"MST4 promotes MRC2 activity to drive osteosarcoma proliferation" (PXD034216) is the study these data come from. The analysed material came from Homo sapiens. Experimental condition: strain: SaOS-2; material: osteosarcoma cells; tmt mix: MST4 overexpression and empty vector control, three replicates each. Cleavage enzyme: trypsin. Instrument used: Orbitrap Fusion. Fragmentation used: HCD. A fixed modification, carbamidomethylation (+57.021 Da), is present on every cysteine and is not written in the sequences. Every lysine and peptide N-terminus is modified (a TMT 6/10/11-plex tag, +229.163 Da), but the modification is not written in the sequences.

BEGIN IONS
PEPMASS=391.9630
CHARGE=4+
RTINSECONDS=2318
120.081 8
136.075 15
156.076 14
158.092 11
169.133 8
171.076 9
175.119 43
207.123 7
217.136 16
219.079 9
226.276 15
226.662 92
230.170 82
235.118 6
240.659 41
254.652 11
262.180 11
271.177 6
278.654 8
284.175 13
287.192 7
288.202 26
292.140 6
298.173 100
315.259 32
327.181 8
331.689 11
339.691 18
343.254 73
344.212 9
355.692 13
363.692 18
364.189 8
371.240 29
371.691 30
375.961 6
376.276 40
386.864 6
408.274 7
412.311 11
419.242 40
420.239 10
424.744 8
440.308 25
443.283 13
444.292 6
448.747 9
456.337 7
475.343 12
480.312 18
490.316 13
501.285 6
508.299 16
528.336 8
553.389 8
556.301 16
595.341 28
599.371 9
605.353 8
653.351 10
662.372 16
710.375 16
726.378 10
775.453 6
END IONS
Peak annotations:
175.12  y1
288.20  y2
419.24  y3
556.30  y4
278.65  y4^2+
653.35  y5
327.18  y5^2+
710.38  y6
355.69  y6^2+
343.25  b1
480.31  b2
240.66  b2^2+
595.34  b3
298.17  b3^2+
371.69  b4^2+
158.09  y1-NH3
271.18  y2-NH3
315.26  a1
375.96  prec-CH4SO^4+
207.12  int. PH-CO
235.12  int. PH
292.14  int. GPH
230.17  cleaved tag
Call: LHDM[Oxidation]LGPHMLR (0.99)
Modifications: oxidation on M4
Monoisotopic mass: 1563.8217 Da
Precursor mass error: +0.8 ppm
Explained intensity: 52%
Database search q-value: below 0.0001
Protein: Chromodomain-helicase-DNA-binding protein 4 (CHD4, Q14839)
Protein's organism: Homo sapiens
Neutral mass: 1563.823 Da